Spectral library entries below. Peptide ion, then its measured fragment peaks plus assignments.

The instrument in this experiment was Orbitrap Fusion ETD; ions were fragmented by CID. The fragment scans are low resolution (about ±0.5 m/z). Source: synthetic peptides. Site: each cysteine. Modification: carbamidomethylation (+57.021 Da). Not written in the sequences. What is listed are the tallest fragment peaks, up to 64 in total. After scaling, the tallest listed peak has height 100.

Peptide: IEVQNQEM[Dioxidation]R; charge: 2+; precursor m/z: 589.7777
peak_mz=936.4 intensity=100 ion=y(7)+
peak_mz=468.8 intensity=94 ion=y(7)++
peak_mz=709.3 intensity=75 ion=y(5)+
peak_mz=580.5 intensity=65 ion=precursor-H2O++
peak_mz=581.4 intensity=59
peak_mz=837.4 intensity=59 ion=y(6)+
peak_mz=243.2 intensity=56 ion=b(2)+
peak_mz=937.4 intensity=37 ion=y(7)+ 13C
peak_mz=572.4 intensity=32
peak_mz=571.6 intensity=26
peak_mz=558.3 intensity=25
peak_mz=467.3 intensity=24 ion=y(3)+
peak_mz=215.1 intensity=23 ion=a(2)+
peak_mz=710.3 intensity=19 ion=y(5)+ 13C
peak_mz=567.5 intensity=18
peak_mz=470.2 intensity=16 ion=b(4)+
peak_mz=838.4 intensity=16 ion=y(6)+ 13C
peak_mz=342.2 intensity=16 ion=b(3)+
peak_mz=535.8 intensity=14
peak_mz=536.5 intensity=14
peak_mz=338.2 intensity=13 ion=y(2)+
peak_mz=460.3 intensity=11
peak_mz=557.5 intensity=11
peak_mz=595.3 intensity=10 ion=y(4)+
peak_mz=695.4 intensity=10 ion=b(6)-NH3+
peak_mz=563.0 intensity=8
peak_mz=228.1 intensity=8
peak_mz=533.4 intensity=8 ion=y(8)++
peak_mz=577.5 intensity=8
peak_mz=461.3 intensity=8
peak_mz=820.3 intensity=8 ion=y(6)-NH3+
peak_mz=712.4 intensity=7 ion=b(6)+
peak_mz=568.4 intensity=6
peak_mz=559.4 intensity=6
peak_mz=919.4 intensity=6 ion=y(7)-NH3+
peak_mz=1004.5 intensity=6 ion=b(8)+
peak_mz=573.3 intensity=6
peak_mz=583.4 intensity=6
peak_mz=1065.5 intensity=6 ion=y(8)+
peak_mz=244.1 intensity=6
peak_mz=574.5 intensity=5
peak_mz=547.4 intensity=5
peak_mz=549.5 intensity=5
peak_mz=562.0 intensity=5
peak_mz=451.4 intensity=5
peak_mz=472.3 intensity=5
peak_mz=902.4 intensity=4
peak_mz=419.3 intensity=4 ion=y(6)++
peak_mz=532.6 intensity=4
peak_mz=821.3 intensity=4 ion=y(6)-NH3+ 13C
peak_mz=563.8 intensity=4
peak_mz=824.5 intensity=4 ion=b(7)-NH3+
peak_mz=357.2 intensity=4
peak_mz=520.9 intensity=4
peak_mz=524.7 intensity=4
peak_mz=471.3 intensity=4 ion=b(4)+ 13C
peak_mz=541.3 intensity=4
peak_mz=545.1 intensity=4
peak_mz=575.2 intensity=4
peak_mz=548.3 intensity=3
peak_mz=841.4 intensity=3 ion=b(7)+
peak_mz=560.3 intensity=3
peak_mz=546.0 intensity=3
peak_mz=556.5 intensity=3
Reliability: highly likely

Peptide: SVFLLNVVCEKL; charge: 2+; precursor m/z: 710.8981
peak_mz=645.5 intensity=100 ion=b(11)++
peak_mz=701.6 intensity=71 ion=precursor-H2O++
peak_mz=549.3 intensity=67 ion=y(4)+
peak_mz=678.6 intensity=54
peak_mz=872.5 intensity=51 ion=b(8)+
peak_mz=692.5 intensity=46
peak_mz=1161.6 intensity=43 ion=b(10)+
peak_mz=560.4 intensity=43 ion=b(5)+
peak_mz=773.5 intensity=42 ion=b(7)+
peak_mz=682.6 intensity=41
peak_mz=861.5 intensity=39 ion=y(7)+
peak_mz=648.4 intensity=37 ion=y(5)+
peak_mz=702.4 intensity=35
peak_mz=730.3 intensity=35
peak_mz=693.4 intensity=34
peak_mz=617.7 intensity=33 ion=y(10)++
peak_mz=579.3 intensity=32
peak_mz=688.6 intensity=32
peak_mz=855.5 intensity=30 ion=b(8)-NH3+
peak_mz=517.3 intensity=28
peak_mz=418.2 intensity=27
peak_mz=618.4 intensity=26
peak_mz=674.4 intensity=26 ion=b(6)+
peak_mz=616.3 intensity=23
peak_mz=974.5 intensity=23 ion=y(8)+
peak_mz=1162.6 intensity=23 ion=b(10)+ 13C
peak_mz=854.6 intensity=22 ion=b(8)-H2O+
peak_mz=873.5 intensity=22 ion=b(8)+ 13C
peak_mz=756.4 intensity=21 ion=b(7)-NH3+
peak_mz=679.6 intensity=20
peak_mz=683.4 intensity=19
peak_mz=542.4 intensity=18 ion=b(5)-H2O+
peak_mz=689.4 intensity=18
peak_mz=774.4 intensity=17 ion=b(7)+ 13C
peak_mz=447.2 intensity=17 ion=b(4)+
peak_mz=550.3 intensity=16 ion=y(4)+ 13C
peak_mz=862.5 intensity=16 ion=y(7)+ 13C
peak_mz=646.4 intensity=16
peak_mz=623.3 intensity=16
peak_mz=694.3 intensity=16
peak_mz=1032.5 intensity=15 ion=b(9)+
peak_mz=687.5 intensity=14
peak_mz=597.3 intensity=14
peak_mz=755.4 intensity=14 ion=b(7)-H2O+
peak_mz=575.5 intensity=14
peak_mz=580.3 intensity=14
peak_mz=561.3 intensity=13 ion=b(5)+ 13C
peak_mz=677.6 intensity=13
peak_mz=975.6 intensity=12 ion=y(8)+ 13C
peak_mz=636.6 intensity=12
peak_mz=649.3 intensity=12 ion=y(5)+ 13C
peak_mz=654.1 intensity=12
peak_mz=696.6 intensity=12
peak_mz=637.4 intensity=12
peak_mz=843.4 intensity=12 ion=y(7)-H2O+
peak_mz=747.5 intensity=12 ion=y(6)+
peak_mz=668.1 intensity=11
peak_mz=675.3 intensity=11 ion=b(6)+ 13C
peak_mz=260.2 intensity=11 ion=y(2)+
peak_mz=334.2 intensity=11 ion=b(3)+
peak_mz=856.5 intensity=11 ion=b(8)-NH3+ 13C
peak_mz=731.3 intensity=11
peak_mz=657.5 intensity=11
peak_mz=680.5 intensity=10
Reliability: almost certain

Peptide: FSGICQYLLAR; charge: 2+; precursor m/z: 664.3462
peak_mz=923.5 intensity=100 ion=y(7)+
peak_mz=655.2 intensity=48 ion=precursor-H2O++
peak_mz=924.5 intensity=36 ion=y(7)+ 13C
peak_mz=655.9 intensity=32
peak_mz=635.5 intensity=26 ion=y(5)+
peak_mz=359.3 intensity=25 ion=y(3)+
peak_mz=377.3 intensity=25 ion=a(4)+
peak_mz=763.5 intensity=23 ion=y(6)+
peak_mz=1093.5 intensity=19 ion=y(9)+
peak_mz=472.4 intensity=18 ion=y(4)+
peak_mz=646.5 intensity=18
peak_mz=591.0 intensity=18 ion=y(10)++
peak_mz=462.4 intensity=17 ion=y(7)++
peak_mz=636.3 intensity=14
peak_mz=1082.5 intensity=14 ion=b(9)+
peak_mz=246.2 intensity=14 ion=y(2)+
peak_mz=547.4 intensity=13 ion=y(9)++ or b(5)-H2O+
peak_mz=274.1 intensity=12 ion=b(3)-H2O+
peak_mz=969.5 intensity=11 ion=b(8)+
peak_mz=642.0 intensity=11
peak_mz=405.3 intensity=10 ion=b(4)+
peak_mz=1094.6 intensity=9 ion=y(9)+ 13C
peak_mz=764.5 intensity=9 ion=y(6)+ 13C
peak_mz=565.2 intensity=9 ion=b(5)+
peak_mz=856.4 intensity=7 ion=b(7)+
peak_mz=647.4 intensity=7
peak_mz=1153.5 intensity=7 ion=b(10)+
peak_mz=643.0 intensity=7
peak_mz=632.6 intensity=7
peak_mz=636.9 intensity=6
peak_mz=292.1 intensity=6 ion=b(3)+
peak_mz=1083.5 intensity=5 ion=b(9)+ 13C
peak_mz=1036.6 intensity=5 ion=y(8)+
peak_mz=693.2 intensity=5 ion=b(6)+
peak_mz=648.6 intensity=5
peak_mz=518.8 intensity=5 ion=y(8)++
peak_mz=645.6 intensity=5
peak_mz=970.4 intensity=5 ion=b(8)+ 13C
peak_mz=235.1 intensity=5 ion=b(2)+
peak_mz=548.1 intensity=5
peak_mz=360.2 intensity=4 ion=y(3)+ 13C
peak_mz=956.5 intensity=4
peak_mz=378.2 intensity=4
peak_mz=537.2 intensity=4
peak_mz=1118.6 intensity=4
peak_mz=633.5 intensity=4
peak_mz=933.5 intensity=4
peak_mz=951.4 intensity=4 ion=b(8)-H2O+
peak_mz=1154.5 intensity=4 ion=b(10)+ 13C
peak_mz=621.3 intensity=4
peak_mz=857.4 intensity=4 ion=b(7)+ 13C
peak_mz=649.4 intensity=4
peak_mz=1180.5 intensity=3
peak_mz=538.3 intensity=3
peak_mz=955.5 intensity=3
peak_mz=839.4 intensity=3 ion=b(7)-NH3+
peak_mz=499.4 intensity=3
peak_mz=622.4 intensity=3
peak_mz=473.4 intensity=3 ion=y(4)+ 13C
peak_mz=600.3 intensity=3
peak_mz=914.5 intensity=3
peak_mz=650.5 intensity=3
peak_mz=599.5 intensity=3
peak_mz=608.4 intensity=3
Reliability: almost certain

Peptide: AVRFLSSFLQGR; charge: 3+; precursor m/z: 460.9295
peak_mz=449.2 intensity=100
peak_mz=598.0 intensity=81
peak_mz=473.3 intensity=51 ion=y(4)+
peak_mz=634.8 intensity=33
peak_mz=360.2 intensity=32 ion=y(3)+
peak_mz=454.6 intensity=31 ion=y(8)++ or b(8)++
peak_mz=445.9 intensity=30
peak_mz=599.0 intensity=28
peak_mz=578.1 intensity=26
peak_mz=511.6 intensity=26 ion=b(9)++
peak_mz=443.2 intensity=17
peak_mz=606.4 intensity=17
peak_mz=451.5 intensity=16
peak_mz=633.6 intensity=15
peak_mz=442.3 intensity=14
peak_mz=474.3 intensity=14
peak_mz=440.7 intensity=14
peak_mz=441.4 intensity=14
peak_mz=452.4 intensity=14
peak_mz=575.5 intensity=13 ion=b(10)++
peak_mz=455.3 intensity=12
peak_mz=541.5 intensity=12
peak_mz=453.6 intensity=11
peak_mz=185.2 intensity=11
peak_mz=317.2 intensity=10
peak_mz=432.6 intensity=10
peak_mz=310.8 intensity=10 ion=y(5)++
peak_mz=635.5 intensity=10
peak_mz=446.9 intensity=10
peak_mz=354.4 intensity=9 ion=y(6)++
peak_mz=232.1 intensity=9 ion=y(2)+
peak_mz=497.4 intensity=9
peak_mz=620.3 intensity=8 ion=y(5)+
peak_mz=761.4 intensity=8 ion=b(7)+
peak_mz=444.3 intensity=8
peak_mz=433.3 intensity=8
peak_mz=361.2 intensity=7 ion=y(3)+ 13C
peak_mz=439.1 intensity=7
peak_mz=532.2 intensity=7
peak_mz=397.4 intensity=7
peak_mz=674.4 intensity=7 ion=b(6)+
peak_mz=437.5 intensity=7
peak_mz=381.3 intensity=7 ion=b(7)++
peak_mz=605.6 intensity=7
peak_mz=399.2 intensity=6
peak_mz=502.5 intensity=6
peak_mz=376.3 intensity=6
peak_mz=908.5 intensity=6 ion=b(8)+
peak_mz=237.3 intensity=6
peak_mz=439.9 intensity=6
peak_mz=436.6 intensity=6
peak_mz=423.5 intensity=5
peak_mz=450.3 intensity=5
peak_mz=518.4 intensity=5
peak_mz=601.2 intensity=5
peak_mz=416.3 intensity=5
peak_mz=445.1 intensity=5
peak_mz=389.4 intensity=5
peak_mz=301.3 intensity=5
peak_mz=583.5 intensity=5
peak_mz=390.2 intensity=5
peak_mz=157.1 intensity=5 ion=y(1)-H2O+
peak_mz=431.5 intensity=5
peak_mz=909.5 intensity=5
Reliability: almost certain

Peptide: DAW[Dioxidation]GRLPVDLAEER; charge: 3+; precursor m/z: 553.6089
peak_mz=544.5 intensity=100
peak_mz=535.4 intensity=93
peak_mz=628.0 intensity=86 ion=y(11)++
peak_mz=736.6 intensity=72
peak_mz=547.3 intensity=57
peak_mz=504.3 intensity=52 ion=y(4)+
peak_mz=491.7 intensity=42
peak_mz=521.5 intensity=42 ion=y(9)++
peak_mz=464.5 intensity=42 ion=b(8)++ or y(8)++
peak_mz=728.2 intensity=39
peak_mz=542.2 intensity=39
peak_mz=522.4 intensity=39
peak_mz=485.5 intensity=38
peak_mz=737.5 intensity=36
peak_mz=732.4 intensity=36 ion=y(6)+
peak_mz=716.8 intensity=33
peak_mz=541.4 intensity=32
peak_mz=531.5 intensity=30
peak_mz=717.4 intensity=29
peak_mz=545.4 intensity=29
peak_mz=532.6 intensity=28
peak_mz=525.4 intensity=27
peak_mz=578.5 intensity=27 ion=b(10)++
peak_mz=536.4 intensity=26
peak_mz=463.6 intensity=24
peak_mz=548.1 intensity=24
peak_mz=433.2 intensity=23 ion=y(3)+
peak_mz=534.4 intensity=22
peak_mz=721.6 intensity=20
peak_mz=730.5 intensity=20
peak_mz=613.7 intensity=20
peak_mz=629.0 intensity=20
peak_mz=526.4 intensity=19
peak_mz=538.6 intensity=19
peak_mz=617.3 intensity=18 ion=y(5)+
peak_mz=729.5 intensity=18
peak_mz=505.2 intensity=18 ion=y(4)+ 13C
peak_mz=450.3 intensity=18
peak_mz=733.4 intensity=17 ion=y(6)+ 13C
peak_mz=508.3 intensity=17
peak_mz=537.5 intensity=16
peak_mz=577.5 intensity=15
peak_mz=516.0 intensity=15
peak_mz=455.3 intensity=15
peak_mz=499.6 intensity=15
peak_mz=523.5 intensity=15
peak_mz=478.4 intensity=14
peak_mz=539.5 intensity=14
peak_mz=479.5 intensity=14
peak_mz=486.4 intensity=13
peak_mz=488.4 intensity=13
peak_mz=543.3 intensity=13
peak_mz=618.4 intensity=13
peak_mz=500.3 intensity=13
peak_mz=660.4 intensity=13
peak_mz=465.4 intensity=12
peak_mz=735.7 intensity=12
peak_mz=731.5 intensity=12
peak_mz=481.4 intensity=12
peak_mz=533.5 intensity=12
peak_mz=777.5 intensity=12
peak_mz=476.0 intensity=11
peak_mz=722.6 intensity=11
peak_mz=487.5 intensity=11
Reliability: highly likely